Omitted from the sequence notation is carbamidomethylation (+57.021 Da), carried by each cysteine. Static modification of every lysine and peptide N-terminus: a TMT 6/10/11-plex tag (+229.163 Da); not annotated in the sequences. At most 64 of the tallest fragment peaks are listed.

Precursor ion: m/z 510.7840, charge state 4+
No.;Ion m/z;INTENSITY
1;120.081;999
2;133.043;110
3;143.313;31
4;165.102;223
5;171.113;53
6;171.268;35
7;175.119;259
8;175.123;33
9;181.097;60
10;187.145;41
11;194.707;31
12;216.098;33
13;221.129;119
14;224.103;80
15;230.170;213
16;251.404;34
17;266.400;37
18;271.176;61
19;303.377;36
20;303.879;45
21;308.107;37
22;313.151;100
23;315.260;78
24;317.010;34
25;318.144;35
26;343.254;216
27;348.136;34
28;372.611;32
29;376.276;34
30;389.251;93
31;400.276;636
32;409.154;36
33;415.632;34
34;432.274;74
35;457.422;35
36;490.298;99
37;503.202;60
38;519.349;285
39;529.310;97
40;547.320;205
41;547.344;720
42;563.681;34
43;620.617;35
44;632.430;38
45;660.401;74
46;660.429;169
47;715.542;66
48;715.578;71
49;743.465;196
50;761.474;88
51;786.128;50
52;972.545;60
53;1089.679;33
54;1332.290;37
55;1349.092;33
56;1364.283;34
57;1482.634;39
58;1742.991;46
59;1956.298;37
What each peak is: 120.081 -> imm F | 133.043 -> imm C(cam) | 171.113 -> LG internal | 175.119 -> y1 | 216.098 -> TN internal | 230.170 -> tag ion | 271.176 -> y2-17 | 308.107 -> FC internal | 313.151 -> PTN internal | 315.260 -> a1 | 343.254 -> b1 | 389.251 -> y3 | 400.276 -> b2 | 409.154 -> TFC internal | 490.298 -> y4 | 519.349 -> a3 | 529.310 -> y5-18 | 547.320 -> y5 | 547.344 -> b3 | 632.430 -> a4 | 660.401 -> y6 | 660.429 -> b4 | 743.465 -> b5-18 | 761.474 -> b5 | 972.545 -> y9
Proposed peptides:
1. LGFLTFCPTNLGTTIR, 0.99
Modified residues: only the fixed ones
Formula: C90[13C]4H151N22[15N]O25S
Backbone bonds with an ion: 11 of 15
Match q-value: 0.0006
Neutral mass: 2039.107 Da

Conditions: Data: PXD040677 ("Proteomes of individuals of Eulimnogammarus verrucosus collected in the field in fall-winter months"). Sample conditions: organism: Eulimnogammarus verrucosus; material: whole body; setting: lake littoral, field collected. Digestion enzyme: trypsin. Acquisition instrument: Q Exactive HF. Note that fragments of known charge are reported as if singly charged.